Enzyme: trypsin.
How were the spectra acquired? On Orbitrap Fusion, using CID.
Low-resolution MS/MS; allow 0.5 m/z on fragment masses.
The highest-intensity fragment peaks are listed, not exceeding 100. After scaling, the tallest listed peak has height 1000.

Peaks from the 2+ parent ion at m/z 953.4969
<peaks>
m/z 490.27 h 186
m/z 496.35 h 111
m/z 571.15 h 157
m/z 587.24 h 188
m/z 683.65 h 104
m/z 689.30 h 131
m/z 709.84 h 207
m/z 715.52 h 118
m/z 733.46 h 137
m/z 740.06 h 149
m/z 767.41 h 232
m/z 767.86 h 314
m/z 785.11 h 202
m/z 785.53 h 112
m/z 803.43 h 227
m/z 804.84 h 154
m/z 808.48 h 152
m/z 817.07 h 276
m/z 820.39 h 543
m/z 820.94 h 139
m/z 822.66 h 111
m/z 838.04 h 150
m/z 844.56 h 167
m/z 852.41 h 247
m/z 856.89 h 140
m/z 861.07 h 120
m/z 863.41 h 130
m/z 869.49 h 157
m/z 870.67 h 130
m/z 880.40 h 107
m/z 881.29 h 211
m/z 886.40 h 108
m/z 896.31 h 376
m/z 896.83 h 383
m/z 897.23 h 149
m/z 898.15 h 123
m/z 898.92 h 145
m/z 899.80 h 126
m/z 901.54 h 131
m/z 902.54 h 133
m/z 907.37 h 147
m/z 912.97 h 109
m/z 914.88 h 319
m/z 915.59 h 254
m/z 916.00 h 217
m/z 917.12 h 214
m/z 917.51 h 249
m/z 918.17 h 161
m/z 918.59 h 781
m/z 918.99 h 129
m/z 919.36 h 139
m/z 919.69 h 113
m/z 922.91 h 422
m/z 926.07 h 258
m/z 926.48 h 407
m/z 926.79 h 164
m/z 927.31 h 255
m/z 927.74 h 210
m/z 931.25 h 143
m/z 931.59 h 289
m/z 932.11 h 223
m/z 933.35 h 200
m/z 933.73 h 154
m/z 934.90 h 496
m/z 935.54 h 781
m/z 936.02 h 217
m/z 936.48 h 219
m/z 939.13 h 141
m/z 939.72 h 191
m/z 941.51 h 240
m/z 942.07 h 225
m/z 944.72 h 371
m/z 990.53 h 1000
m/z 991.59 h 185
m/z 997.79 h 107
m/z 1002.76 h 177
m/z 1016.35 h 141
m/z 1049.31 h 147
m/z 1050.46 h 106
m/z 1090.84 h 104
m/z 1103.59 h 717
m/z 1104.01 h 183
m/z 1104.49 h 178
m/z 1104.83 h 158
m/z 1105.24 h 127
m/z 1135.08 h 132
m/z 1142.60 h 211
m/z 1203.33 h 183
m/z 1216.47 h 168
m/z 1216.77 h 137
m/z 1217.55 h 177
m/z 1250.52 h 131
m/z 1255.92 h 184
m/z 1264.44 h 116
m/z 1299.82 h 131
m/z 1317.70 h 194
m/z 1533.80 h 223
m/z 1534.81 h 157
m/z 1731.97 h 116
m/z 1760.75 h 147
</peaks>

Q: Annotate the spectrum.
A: 990.53 (y9), 1103.59 (y10), 820.39 (y7), 944.72 (p-18^2), 767.86 (y14^2), 817.07 (y15^2), 803.43 (b8), 1533.80 (y14), 1317.70 (y12), 587.24 (y5-18), 991.59 (y9 iso1), 571.15 (b6-18), 1534.81 (y14 iso1), 733.46 (y6), 1216.77 (y11), 785.53 (b8-18)

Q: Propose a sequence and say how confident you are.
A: AMAVDTTILGLSKEEAEK (very high)

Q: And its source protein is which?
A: Glucose-1-phosphate adenylyltransferase large subunit 1, chloroplastic (ADG2, P55229), residues 279 to 296 (other genes whose proteins hold it: 3).

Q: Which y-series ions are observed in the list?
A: y6, y7, y9, y10, y11, y12, y14 and y15.

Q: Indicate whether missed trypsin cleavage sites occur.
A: 1; cleavage was missed after K13.